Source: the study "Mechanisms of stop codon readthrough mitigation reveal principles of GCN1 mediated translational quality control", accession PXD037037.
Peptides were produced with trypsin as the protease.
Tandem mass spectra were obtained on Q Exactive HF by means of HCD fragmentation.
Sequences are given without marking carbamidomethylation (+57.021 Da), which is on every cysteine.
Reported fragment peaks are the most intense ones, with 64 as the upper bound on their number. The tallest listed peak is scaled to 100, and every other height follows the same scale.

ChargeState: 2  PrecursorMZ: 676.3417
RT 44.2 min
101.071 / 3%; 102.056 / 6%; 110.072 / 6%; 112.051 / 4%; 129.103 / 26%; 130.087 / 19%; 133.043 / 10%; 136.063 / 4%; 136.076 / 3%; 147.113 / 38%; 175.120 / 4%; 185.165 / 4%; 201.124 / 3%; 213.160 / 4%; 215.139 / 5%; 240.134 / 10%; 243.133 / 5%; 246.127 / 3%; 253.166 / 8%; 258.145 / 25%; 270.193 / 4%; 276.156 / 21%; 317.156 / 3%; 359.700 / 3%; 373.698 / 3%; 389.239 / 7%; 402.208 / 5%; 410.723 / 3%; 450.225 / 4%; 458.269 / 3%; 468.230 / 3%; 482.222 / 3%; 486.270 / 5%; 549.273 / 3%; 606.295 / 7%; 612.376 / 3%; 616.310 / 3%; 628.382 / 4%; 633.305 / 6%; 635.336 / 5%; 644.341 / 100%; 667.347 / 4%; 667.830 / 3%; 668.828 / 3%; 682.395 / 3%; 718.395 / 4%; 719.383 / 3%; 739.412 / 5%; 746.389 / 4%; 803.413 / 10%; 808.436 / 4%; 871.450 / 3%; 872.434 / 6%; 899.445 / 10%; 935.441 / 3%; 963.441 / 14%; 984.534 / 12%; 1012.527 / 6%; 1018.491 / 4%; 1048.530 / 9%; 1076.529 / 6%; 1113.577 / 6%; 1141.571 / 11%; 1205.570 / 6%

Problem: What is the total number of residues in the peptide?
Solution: Residues: 11.

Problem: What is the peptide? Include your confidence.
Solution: IRSEM[+15.9949]IGCIEK - 99%

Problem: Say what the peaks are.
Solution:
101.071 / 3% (none); 102.056 / 6% (immonium E); 110.072 / 6% (none); 112.051 / 4% (none); 129.103 / 26% (y1-H2O); 130.087 / 19% (y1-NH3); 133.043 / 10% (immonium C(cam)); 136.063 / 4% (none); 136.076 / 3% (none); 147.113 / 38% (y1); 175.120 / 4% (none); 185.165 / 4% (none); 201.124 / 3% (none); 213.160 / 4% (none); 215.139 / 5% (none); 240.134 / 10% (none); 243.133 / 5% (none); 246.127 / 3% (none); 253.166 / 8% (b2-NH3); 258.145 / 25% (y2-H2O); 270.193 / 4% (b2); 276.156 / 21% (y2); 317.156 / 3% (b5^2); 359.700 / 3% (none); 373.698 / 3% (b6^2); 389.239 / 7% (y3); 402.208 / 5% (b7^2); 410.723 / 3% (none); 450.225 / 4% (none); 458.269 / 3% (none); 468.230 / 3% (none); 482.222 / 3% (b8^2); 486.270 / 5% (b4); 549.273 / 3% (y4); 606.295 / 7% (y5); 612.376 / 3% (none); 616.310 / 3% (none); 628.382 / 4% (none); 633.305 / 6% (b5); 635.336 / 5% (none); 644.341 / 100% (parent-CH4SO^2); 667.347 / 4% (none); 667.830 / 3% (parent-NH3^2); 668.828 / 3% (none); 682.395 / 3% (b6-CH4SO); 718.395 / 4% (a6); 719.383 / 3% (y6); 739.412 / 5% (b7-CH4SO); 746.389 / 4% (b6); 803.413 / 10% (b7); 808.436 / 4% (none); 871.450 / 3% (none); 872.434 / 6% (none); 899.445 / 10% (b8-CH4SO); 935.441 / 3% (none); 963.441 / 14% (b8); 984.534 / 12% (none); 1012.527 / 6% (b9-CH4SO); 1018.491 / 4% (y9-CH4SO); 1048.530 / 9% (a9); 1076.529 / 6% (b9); 1113.577 / 6% (none); 1141.571 / 11% (b10-CH4SO); 1205.570 / 6% (b10)